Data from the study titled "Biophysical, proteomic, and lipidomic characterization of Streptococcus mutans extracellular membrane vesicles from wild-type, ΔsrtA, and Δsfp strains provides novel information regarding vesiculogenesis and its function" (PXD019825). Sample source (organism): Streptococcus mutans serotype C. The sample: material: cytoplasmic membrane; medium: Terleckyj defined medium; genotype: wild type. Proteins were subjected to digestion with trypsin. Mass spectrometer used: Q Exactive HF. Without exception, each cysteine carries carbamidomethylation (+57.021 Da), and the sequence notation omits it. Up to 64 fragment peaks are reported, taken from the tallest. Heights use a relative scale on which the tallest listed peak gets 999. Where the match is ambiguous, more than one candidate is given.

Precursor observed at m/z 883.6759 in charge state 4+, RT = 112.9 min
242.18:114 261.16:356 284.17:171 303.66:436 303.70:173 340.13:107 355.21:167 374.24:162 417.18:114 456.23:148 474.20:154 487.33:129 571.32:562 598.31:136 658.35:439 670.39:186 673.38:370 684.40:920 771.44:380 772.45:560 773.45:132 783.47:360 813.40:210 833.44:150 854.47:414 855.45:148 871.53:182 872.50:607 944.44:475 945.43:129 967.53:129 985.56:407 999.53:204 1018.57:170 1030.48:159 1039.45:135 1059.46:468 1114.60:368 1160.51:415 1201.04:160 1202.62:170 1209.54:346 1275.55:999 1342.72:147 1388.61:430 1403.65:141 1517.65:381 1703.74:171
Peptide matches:
1) LKEGMVLTIEPMINTGTWEIDTDMNTGWAHK, 99%
PTMs: none | Molecular formula: C155H243N39O49S3 | Monoisotopic mass: 3530.6884 Da | Precursor error: -3.9 ppm | Explained intensity: 55% | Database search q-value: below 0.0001 | Protein's organism: Streptococcus mutans | Measured neutral mass: 3530.674 Da | Residues the ladder does not order: L1-K2, E3-V6, P11-M12, I13-T17, N25-T26, G27-W28, H30-K31
Assigned peaks: 284.17 [y_2], 355.21 [y_3], 598.31 [y_5], 813.40 [y_7], 944.44 [y_8], 1059.46 [y_9], 1160.51 [y_10], 1275.55 [y_11], 1388.61 [y_12], 1517.65 [y_13], 1703.74 [y_14], 1209.54 [y_21^2+], 242.18 [b_2], 658.35 [b_6], 771.44 [b_7], 872.50 [b_8], 985.56 [b_9], 1114.60 [b_10], 1342.72 [b_12], 1201.04 [y_21-17^2+], 854.47 [b_8-18], 855.45 [b_8-17], 417.18 [int(TWE)]